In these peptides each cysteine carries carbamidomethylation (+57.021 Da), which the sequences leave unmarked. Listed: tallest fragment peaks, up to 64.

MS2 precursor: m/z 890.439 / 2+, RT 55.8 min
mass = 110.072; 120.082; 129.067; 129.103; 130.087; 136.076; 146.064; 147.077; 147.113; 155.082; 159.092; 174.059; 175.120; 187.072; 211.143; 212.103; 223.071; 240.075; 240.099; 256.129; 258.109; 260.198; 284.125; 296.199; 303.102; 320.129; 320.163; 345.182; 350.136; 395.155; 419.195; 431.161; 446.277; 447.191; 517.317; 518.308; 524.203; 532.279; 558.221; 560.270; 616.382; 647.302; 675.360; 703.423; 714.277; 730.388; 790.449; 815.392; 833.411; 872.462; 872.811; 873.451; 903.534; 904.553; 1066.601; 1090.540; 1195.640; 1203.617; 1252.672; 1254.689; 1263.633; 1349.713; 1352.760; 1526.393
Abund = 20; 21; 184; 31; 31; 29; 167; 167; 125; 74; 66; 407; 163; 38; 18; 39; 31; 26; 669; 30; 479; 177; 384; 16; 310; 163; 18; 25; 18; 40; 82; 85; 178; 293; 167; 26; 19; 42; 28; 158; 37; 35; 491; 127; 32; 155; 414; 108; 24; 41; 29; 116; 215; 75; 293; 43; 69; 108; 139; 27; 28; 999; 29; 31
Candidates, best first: {"[+42.0106]-MEQPGEYISSVAWIK": "confident, 99%"}
Chemical formula: C81H122N18O25S | Theoretical neutral mass: 1778.8549 Da | Intensity explained: 79% | Protein: Cell division cycle protein 20 homolog (CDC20, Q12834) | Organism: Homo sapiens | Neutral mass: 1778.863 Da | Order not shown by the fragments: none
Labelled peaks:
m/z 129.103: y1-H2O
m/z 130.087: y1-NH3
m/z 136.076: imm Y
m/z 146.064: a1
m/z 147.113: y1
m/z 155.082: int PG
m/z 159.092: imm W
m/z 174.059: b1
m/z 187.072: int GE
m/z 240.099: int EQ-H2O
m/z 258.109: int EQ
m/z 260.198: y2
m/z 284.125: int PGE
m/z 303.102: b2
m/z 350.136: int GEY
m/z 431.161: b3
m/z 446.277: y3
m/z 447.191: int PGEY
m/z 517.317: y4
m/z 560.270: int PGEYI
m/z 616.382: y5
m/z 647.302: int PGEYIS
m/z 675.360: y12++
m/z 703.423: y6
m/z 714.277: b6
m/z 730.388: y13-H2O++
m/z 790.449: y7
m/z 903.534: y8
m/z 1066.601: y9
m/z 1195.640: y10
m/z 1252.672: y11
m/z 1349.713: y12

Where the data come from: This one is from Homo sapiens. Frag. method: HCD.